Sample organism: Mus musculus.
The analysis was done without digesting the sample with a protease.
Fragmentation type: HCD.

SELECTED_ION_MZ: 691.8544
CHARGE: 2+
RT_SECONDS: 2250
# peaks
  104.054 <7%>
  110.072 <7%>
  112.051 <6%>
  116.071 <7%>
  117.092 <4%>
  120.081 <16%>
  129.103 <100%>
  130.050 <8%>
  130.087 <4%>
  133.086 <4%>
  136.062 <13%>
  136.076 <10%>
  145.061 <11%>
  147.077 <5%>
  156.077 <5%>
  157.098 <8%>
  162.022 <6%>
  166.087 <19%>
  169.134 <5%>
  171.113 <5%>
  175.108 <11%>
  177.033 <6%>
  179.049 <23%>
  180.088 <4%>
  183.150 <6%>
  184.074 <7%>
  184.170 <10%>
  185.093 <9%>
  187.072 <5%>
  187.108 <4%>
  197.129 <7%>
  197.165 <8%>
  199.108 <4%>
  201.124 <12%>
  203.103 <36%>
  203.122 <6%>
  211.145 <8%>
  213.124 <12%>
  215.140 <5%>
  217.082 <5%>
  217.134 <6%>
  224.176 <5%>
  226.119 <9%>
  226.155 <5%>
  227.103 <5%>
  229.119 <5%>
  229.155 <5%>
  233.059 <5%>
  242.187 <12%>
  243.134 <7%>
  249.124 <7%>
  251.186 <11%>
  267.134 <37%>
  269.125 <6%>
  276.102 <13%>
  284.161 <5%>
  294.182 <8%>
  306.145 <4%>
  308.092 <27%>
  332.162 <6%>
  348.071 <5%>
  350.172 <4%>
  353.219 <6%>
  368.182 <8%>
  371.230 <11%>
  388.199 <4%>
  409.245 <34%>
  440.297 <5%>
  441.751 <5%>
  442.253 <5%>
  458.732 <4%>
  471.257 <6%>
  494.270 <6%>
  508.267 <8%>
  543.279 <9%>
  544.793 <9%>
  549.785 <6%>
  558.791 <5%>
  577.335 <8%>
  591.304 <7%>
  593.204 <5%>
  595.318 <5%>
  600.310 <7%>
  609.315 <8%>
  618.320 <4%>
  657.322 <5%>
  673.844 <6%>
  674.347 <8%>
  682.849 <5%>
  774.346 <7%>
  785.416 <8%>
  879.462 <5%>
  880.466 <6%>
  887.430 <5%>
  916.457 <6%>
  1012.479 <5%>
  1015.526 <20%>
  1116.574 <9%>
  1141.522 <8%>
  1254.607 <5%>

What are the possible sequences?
{"KLEGDNKMVTTF": 0.99}

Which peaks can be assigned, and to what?
- immonium M, 104.054
- immonium F, 120.081
- y(1), 166.087
- b(2)-H2O, 224.176
- b(2), 242.187
- y(2)-H2O, 249.124
- y(2), 267.134
- int. MVT, 332.162
- y(3)-H2O, 350.172
- b(3)-H2O, 353.219
- y(3), 368.182
- b(3), 371.230
- b(8)++, 458.732
- b(9)++, 508.267
- b(5), 543.279
- b(10)-H2O++, 549.785
- b(10)++, 558.791
- b(11)-H2O++, 600.310
- b(11)++, 609.315
- b(6), 657.322
- prec-H2O++, 682.849
- b(7), 785.416
- b(8), 916.457
- y(9), 1012.479
- b(9), 1015.526
- b(10), 1116.574
- y(10), 1141.522
- y(11), 1254.607

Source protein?
Fatty acid-binding protein, liver (Fabp1, P12710), residues 84 to 95.

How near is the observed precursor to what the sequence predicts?
With a calculated m/z of 691.8529, the error comes to +2.2 ppm.